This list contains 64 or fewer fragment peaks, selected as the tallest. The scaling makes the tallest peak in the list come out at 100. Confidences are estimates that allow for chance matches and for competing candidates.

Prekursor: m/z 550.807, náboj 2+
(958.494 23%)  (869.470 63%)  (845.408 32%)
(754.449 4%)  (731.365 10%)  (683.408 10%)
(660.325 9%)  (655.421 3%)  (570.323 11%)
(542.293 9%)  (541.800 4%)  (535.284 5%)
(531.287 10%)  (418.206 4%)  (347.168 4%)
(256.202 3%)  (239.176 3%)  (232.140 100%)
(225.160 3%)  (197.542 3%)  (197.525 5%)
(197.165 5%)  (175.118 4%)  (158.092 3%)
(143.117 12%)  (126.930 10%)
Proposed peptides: {"QLQVTLADGR": "95%"}
Modified residues: none; Chemical formula: C46H81N15O16; Theoretical neutral mass: 1099.5986 Da; Explained intensity: 64%; Cleavages seen: 5 of 9; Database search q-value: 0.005; Neutral mass: 1099.599 Da
Assignments:
(958.494 23%) [none]  (869.470 63%) [b8]  (845.408 32%) [none]
(754.449 4%) [b7]  (731.365 10%) [none]  (683.408 10%) [b6]
(660.325 9%) [none]  (655.421 3%) [none]  (570.323 11%) [b5]
(542.293 9%) [precursor-NH3++]  (541.800 4%) [precursor-H2O++]  (535.284 5%) [none]
(531.287 10%) [y5]  (418.206 4%) [y4]  (347.168 4%) [y3]
(256.202 3%) [none]  (239.176 3%) [none]  (232.140 100%) [y2]
(225.160 3%) [none]  (197.542 3%) [none]  (197.525 5%) [none]
(197.165 5%) [none]  (175.118 4%) [y1]  (158.092 3%) [y1-NH3]
(143.117 12%) [none]  (126.930 10%) [none]

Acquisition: Peptides were generated by digestion with trypsin. Fragmentation type: HCD.